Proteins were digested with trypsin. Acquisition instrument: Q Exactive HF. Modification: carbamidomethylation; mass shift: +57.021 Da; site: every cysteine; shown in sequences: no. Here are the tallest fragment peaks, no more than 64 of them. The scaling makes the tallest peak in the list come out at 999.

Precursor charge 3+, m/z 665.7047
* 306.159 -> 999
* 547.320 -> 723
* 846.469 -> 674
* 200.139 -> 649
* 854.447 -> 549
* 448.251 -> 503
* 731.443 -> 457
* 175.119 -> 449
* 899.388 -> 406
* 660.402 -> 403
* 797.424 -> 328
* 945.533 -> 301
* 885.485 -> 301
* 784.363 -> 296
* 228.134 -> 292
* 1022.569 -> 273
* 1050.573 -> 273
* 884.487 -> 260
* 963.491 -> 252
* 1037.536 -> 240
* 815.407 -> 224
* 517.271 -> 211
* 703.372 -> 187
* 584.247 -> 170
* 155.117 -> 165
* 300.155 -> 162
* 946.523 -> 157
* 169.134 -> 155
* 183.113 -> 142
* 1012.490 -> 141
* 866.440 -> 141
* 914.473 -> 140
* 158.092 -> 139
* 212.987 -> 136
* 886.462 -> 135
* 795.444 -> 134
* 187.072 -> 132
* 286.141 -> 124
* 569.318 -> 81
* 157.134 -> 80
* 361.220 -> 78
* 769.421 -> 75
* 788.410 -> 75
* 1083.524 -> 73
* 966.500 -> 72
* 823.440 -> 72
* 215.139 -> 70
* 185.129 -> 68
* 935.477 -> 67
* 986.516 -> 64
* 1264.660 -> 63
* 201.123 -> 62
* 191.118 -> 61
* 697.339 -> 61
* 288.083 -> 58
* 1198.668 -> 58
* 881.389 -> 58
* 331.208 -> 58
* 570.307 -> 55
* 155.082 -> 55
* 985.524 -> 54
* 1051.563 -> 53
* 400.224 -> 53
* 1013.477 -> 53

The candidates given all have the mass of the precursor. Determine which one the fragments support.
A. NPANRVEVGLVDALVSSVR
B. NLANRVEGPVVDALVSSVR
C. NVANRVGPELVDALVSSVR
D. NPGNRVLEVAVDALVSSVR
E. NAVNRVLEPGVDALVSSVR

B. Looking at matched b and y ions, we get 10 for A, 16 for B, 10 for C, 10 for D and 10 for E.

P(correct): 99%
Annotated peaks: y5 (547.320), y8 (846.469), a2 (200.139), b8 (854.447), y4 (448.251), y7 (731.443), y1 (175.119), y6 (660.402), b7 (797.424), y9 (945.533), b2 (228.134), a10 (1022.569), b10 (1050.573), y17++ (884.487), b10-NH3++ (517.271), internal DAL (300.155), y1-NH3 (158.092), internal EG (187.072), internal VEG (286.141), b5 (569.318), internal LA-CO (157.134), y3 (361.220), internal LA (185.129), b12 (1264.660), y12 (1198.668), internal GP (155.082)
Looks chimeric with: FLLHYNFPPYSVGEVGR, 3+, precursor 665.68. Ions: y3 (331.208), y7 (703.372), b6 (788.410), y8 (866.440), b7 (935.477), y9 (963.491)